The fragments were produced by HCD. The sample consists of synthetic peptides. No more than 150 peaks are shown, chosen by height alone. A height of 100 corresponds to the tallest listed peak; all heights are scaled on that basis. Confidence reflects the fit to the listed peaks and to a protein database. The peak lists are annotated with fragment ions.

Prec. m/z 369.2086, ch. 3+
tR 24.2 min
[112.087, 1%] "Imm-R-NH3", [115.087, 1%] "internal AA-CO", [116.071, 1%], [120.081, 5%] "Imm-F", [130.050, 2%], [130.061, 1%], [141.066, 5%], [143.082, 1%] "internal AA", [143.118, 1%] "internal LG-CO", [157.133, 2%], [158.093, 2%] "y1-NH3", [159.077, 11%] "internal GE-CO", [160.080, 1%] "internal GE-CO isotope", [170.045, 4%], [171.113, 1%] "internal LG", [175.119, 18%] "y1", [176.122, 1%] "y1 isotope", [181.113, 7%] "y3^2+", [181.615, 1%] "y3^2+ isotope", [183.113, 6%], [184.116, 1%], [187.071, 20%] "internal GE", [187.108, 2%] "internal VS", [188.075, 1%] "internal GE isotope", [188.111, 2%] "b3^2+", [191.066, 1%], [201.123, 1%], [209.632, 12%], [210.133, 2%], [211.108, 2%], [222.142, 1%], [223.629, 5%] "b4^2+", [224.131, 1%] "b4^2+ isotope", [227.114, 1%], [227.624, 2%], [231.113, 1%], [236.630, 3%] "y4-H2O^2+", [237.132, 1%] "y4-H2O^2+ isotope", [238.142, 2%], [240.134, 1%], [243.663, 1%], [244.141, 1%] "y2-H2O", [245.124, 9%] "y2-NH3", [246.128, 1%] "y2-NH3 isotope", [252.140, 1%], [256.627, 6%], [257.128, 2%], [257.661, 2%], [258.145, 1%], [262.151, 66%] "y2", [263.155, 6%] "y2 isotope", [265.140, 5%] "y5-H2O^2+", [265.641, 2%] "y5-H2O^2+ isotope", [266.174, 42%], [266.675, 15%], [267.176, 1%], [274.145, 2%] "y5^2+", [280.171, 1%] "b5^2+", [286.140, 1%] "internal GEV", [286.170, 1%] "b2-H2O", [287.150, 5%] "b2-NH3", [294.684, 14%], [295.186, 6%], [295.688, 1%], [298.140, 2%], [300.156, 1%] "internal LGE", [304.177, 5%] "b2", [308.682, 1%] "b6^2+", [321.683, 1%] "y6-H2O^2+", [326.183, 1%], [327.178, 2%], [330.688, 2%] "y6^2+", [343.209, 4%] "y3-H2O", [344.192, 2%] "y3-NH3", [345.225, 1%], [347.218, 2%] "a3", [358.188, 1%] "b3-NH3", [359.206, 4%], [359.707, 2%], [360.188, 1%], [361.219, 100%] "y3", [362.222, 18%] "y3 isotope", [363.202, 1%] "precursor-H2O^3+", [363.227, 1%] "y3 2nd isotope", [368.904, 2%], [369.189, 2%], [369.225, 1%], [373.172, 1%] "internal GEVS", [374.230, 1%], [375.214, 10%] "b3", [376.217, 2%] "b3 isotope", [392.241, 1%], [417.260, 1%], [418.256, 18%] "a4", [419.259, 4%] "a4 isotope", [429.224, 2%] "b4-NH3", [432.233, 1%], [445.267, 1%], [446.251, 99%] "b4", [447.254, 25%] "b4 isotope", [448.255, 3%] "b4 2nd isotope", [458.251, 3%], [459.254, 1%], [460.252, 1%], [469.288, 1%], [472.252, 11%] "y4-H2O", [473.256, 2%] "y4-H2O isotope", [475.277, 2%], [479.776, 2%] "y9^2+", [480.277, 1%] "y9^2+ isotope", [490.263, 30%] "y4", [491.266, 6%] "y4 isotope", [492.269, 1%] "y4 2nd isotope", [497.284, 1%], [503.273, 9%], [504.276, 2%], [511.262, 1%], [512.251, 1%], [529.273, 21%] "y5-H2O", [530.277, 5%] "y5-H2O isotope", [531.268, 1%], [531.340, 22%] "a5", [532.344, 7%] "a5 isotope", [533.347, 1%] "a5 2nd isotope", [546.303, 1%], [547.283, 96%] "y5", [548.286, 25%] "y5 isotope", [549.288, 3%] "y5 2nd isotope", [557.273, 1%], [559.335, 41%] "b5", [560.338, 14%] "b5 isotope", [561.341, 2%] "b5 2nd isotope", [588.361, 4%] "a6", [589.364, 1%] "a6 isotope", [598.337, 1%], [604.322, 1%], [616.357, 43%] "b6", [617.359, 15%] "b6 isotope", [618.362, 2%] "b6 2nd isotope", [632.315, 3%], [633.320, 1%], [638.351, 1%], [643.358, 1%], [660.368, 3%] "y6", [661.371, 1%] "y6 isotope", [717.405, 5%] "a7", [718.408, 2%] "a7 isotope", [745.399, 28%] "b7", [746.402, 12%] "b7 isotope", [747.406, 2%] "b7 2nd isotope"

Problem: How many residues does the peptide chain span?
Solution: Residues: 10.

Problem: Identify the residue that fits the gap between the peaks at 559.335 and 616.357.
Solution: The residue mass of glycine (G) is 57.021, which matches the gap of 57.022.

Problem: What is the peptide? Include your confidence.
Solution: FRAALGEVSR (prob. 99%)

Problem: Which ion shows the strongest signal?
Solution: At m/z 361.219: y3, corresponding to the last 3 residues (VSR), charge 1+.

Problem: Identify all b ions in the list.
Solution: b2, b3, b4, b5, b6 and b7.

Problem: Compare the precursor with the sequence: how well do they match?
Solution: The calculated m/z comes out at 369.2086, for an error of 0.0 ppm.

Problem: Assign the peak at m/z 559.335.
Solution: Identity of m/z 559.335: b5 - the first 5 residues (FRAAL), charge 1+.